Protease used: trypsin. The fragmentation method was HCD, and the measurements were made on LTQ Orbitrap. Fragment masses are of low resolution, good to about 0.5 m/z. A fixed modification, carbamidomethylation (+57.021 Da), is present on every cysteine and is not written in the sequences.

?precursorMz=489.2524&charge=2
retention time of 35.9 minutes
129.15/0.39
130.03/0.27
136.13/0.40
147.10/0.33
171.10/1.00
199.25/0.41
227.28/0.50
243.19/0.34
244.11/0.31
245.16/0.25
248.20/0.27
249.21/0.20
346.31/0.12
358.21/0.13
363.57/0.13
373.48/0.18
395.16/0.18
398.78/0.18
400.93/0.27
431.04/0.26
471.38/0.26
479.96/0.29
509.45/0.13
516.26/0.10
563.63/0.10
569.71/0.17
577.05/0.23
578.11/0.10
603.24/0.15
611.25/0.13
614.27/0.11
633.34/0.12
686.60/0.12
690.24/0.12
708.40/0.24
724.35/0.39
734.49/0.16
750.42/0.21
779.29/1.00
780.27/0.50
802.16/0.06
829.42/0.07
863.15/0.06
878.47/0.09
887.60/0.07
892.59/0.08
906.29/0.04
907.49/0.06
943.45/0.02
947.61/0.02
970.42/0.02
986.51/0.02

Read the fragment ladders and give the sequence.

Precursor m/z = 489.2524, charge = 2+, neutral mass = 976.490 Da.

Here is the y series, read from the C-terminus and starting from water plus a proton (19.018):
y1 147.10: +128.08 = K/Q
y2 248.20: +101.10 = T
y(n) 577.05: +328.85 = a stretch that the mass alone does not identify
y(n) 708.40: +131.35 = M
y(n) 779.29: +70.89 = A
y(n) 878.47: +99.18 = V
Mass difference, last y ion to MH+: 99.03 = V

b ions, from the N-terminus, starting at a proton (1.007):
b2 199.25: +198.24 = tentatively P + T, or V + V, order unknown
b(n) 516.26: +317.01 = tentatively M + W, order unknown

Given the precursor mass, the b ion at 516.26 and the y ion at 577.05 break bonds that are 114.81 apart: D
Given the precursor mass, the b ion at 516.26 and the y ion at 248.20 break bonds that are 214.04 apart: tentatively D + V, or L/I + T, order unknown

Together the steps give VVAMD[gap 214.04]T(K/Q), with each open stretch written as its mass.

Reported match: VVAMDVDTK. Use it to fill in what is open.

Gap 214.04 -> VD (214.095)
Its calculated mass is 976.490 Da, and the precursor gives 976.490.

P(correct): 0.99
Assigned peaks:
| m/z | ion |
|---|---|
| 147.10 | y1 |
| 248.20 | y2 |
| 577.05 | y5 |
| 708.40 | y6 |
| 779.29 | y7 |
| 878.47 | y8 |
| 199.25 | b2 |
| 516.26 | b5 |
| 129.15 | y1-H2O |
| 690.24 | y6-H2O |
| 171.10 | a2 |
| 578.11 | y5 M+1 |
| 780.27 | y7 M+1 |